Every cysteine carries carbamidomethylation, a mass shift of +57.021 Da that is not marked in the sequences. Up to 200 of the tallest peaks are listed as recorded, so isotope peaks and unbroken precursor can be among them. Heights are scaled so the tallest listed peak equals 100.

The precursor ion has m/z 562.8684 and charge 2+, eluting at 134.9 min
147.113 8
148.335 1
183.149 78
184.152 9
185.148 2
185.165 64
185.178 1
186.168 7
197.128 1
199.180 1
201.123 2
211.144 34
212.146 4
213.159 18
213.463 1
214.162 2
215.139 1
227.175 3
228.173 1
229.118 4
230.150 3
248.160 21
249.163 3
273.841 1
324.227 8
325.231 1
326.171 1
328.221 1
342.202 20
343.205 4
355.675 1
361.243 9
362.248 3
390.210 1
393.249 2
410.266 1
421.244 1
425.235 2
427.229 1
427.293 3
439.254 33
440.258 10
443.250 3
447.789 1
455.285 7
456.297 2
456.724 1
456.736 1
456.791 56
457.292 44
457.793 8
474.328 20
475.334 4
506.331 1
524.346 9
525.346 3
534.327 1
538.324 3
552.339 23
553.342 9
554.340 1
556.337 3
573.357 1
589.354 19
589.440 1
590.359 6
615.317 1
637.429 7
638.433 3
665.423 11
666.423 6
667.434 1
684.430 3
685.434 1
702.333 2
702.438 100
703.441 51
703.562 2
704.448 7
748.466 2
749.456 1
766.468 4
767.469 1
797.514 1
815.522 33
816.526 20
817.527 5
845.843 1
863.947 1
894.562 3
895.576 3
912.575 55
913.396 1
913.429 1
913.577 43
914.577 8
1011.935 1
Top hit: IVPILDLLTK
Match confidence: confident
Precursor mass error: +0.5 ppm; Intensity explained: 92%; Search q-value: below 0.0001; From protein: Glucokinase (B9G79_12625, A0A1Z3NA50); Position in protein: 104-113; Observed mass: 1123.722 Da
Peaks accounted for: [(147.113, "y1"), (248.160, "y2"), (361.243, "y3"), (474.328, "y4"), (589.354, "y5"), (702.438, "y6"), (815.522, "y7"), (912.575, "y8"), (456.791, "y8²⁺"), (506.331, "y9²⁺"), (213.159, "b2"), (230.150, "y2-H2O"), (684.430, "y6-H2O"), (797.514, "y7-H2O"), (894.562, "y8-H2O"), (447.789, "y8-H2O²⁺"), (185.165, "a2"), (183.149, "int(PI-CO)"), (197.128, "int(VP)"), (199.180, "int(IL-CO)"), (201.123, "int(LD-CO)"), (211.144, "int(PI)"), (215.139, "int(LT)"), (227.175, "int(IL)"), (229.118, "int(LD)"), (324.227, "int(PIL)"), (328.221, "int(LLT)"), (342.202, "int(ILD)"), (439.254, "int(PILD)"), (443.250, "int(DLLT)"), (455.285, "int(ILDL)"), (552.339, "int(PILDL)"), (665.423, "int(PILDLL)"), (184.152, "int(PI-CO) 13C"), (186.168, "a2 13C"), (212.146, "int(PI) 13C"), (214.162, "b2 13C"), (249.163, "y2 13C"), (325.231, "int(PIL) 13C"), (343.205, "int(ILD) 13C"), (362.248, "y3 13C"), (440.258, "int(PILD) 13C"), (457.292, "y8²⁺ 13C"), (457.793, "y8²⁺ 13C2"), (475.334, "y4 13C"), (553.342, "int(PILDL) 13C"), (590.359, "y5 13C"), (666.423, "int(PILDLL) 13C"), (685.434, "y6-H2O 13C"), (703.441, "y6 13C"), (704.448, "y6 13C2"), (816.526, "y7 13C"), (817.527, "y7 13C2"), (913.577, "y8 13C"), (914.577, "y8 13C2")]

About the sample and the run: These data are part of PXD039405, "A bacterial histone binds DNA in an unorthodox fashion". Conditions of this sample: organism: Bdellovibrio bacteriovorus; material: cells; extract: whole cell extract; method: Q Exactive, HCD, 120 min gradient. Peptides were produced with trypsin as the protease. Fragmentation mode: HCD.